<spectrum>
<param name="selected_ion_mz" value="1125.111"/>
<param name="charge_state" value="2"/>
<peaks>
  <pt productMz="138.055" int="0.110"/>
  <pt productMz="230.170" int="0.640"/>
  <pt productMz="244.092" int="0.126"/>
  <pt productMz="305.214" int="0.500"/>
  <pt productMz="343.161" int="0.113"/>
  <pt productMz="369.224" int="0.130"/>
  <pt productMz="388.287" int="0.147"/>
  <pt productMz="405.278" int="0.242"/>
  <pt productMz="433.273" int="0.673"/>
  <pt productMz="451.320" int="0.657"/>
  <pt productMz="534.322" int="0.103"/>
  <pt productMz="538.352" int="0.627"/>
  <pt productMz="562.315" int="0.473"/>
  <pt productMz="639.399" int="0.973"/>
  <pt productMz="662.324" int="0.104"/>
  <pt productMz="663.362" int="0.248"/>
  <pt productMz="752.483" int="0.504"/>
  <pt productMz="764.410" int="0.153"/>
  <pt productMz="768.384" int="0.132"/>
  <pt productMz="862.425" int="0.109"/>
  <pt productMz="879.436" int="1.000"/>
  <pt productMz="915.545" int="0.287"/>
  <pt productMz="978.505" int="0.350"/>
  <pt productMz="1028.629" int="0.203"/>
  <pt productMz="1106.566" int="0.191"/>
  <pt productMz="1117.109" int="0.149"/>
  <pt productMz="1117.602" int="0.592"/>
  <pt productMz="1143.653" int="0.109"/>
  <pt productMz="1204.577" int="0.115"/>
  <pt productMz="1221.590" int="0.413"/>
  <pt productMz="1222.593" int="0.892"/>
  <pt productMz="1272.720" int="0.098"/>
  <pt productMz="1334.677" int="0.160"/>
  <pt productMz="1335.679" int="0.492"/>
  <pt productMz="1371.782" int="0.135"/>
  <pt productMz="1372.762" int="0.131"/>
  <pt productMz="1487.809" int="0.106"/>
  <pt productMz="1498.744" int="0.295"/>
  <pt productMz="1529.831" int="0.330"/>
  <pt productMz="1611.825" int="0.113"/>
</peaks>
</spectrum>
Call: (+304.21)-QETTDVQDLYITSK(+304.21)
Match confidence: confident
Alternative assignments: -
Mods: a TMTpro tag on the N-terminus and a TMTpro tag on K14; Elemental formula: C86[13C]14H163N19[15N]4O34; Theoretical neutral mass: 2248.2084 Da; Bonds covered: 13 of 13; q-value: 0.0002; Protein's organism: Mus musculus; Residues the ladder does not order: none
Labelled peaks:
244.092 → internal QD
305.214 → intact tag
343.161 → internal DVQ
405.278 → a1
433.273 → b1
451.320 → y1
534.322 → a2
538.352 → y2
562.315 → b2
639.399 → y3
663.362 → b3
752.483 → y4
764.410 → b4
879.436 → b5
915.545 → y5
978.505 → b6
1028.629 → y6
1106.566 → b7
1143.653 → y7
1221.590 → b8
1334.677 → b9

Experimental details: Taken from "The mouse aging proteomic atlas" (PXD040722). Taxon: Mus musculus. Experimental condition: strain: C57BL/6J; genotype: wild type; mixed in run: ages 6, 15, 24 and 30 months. The proteins had been digested by trypsin. Acquisition instrument: Orbitrap Fusion Lumos.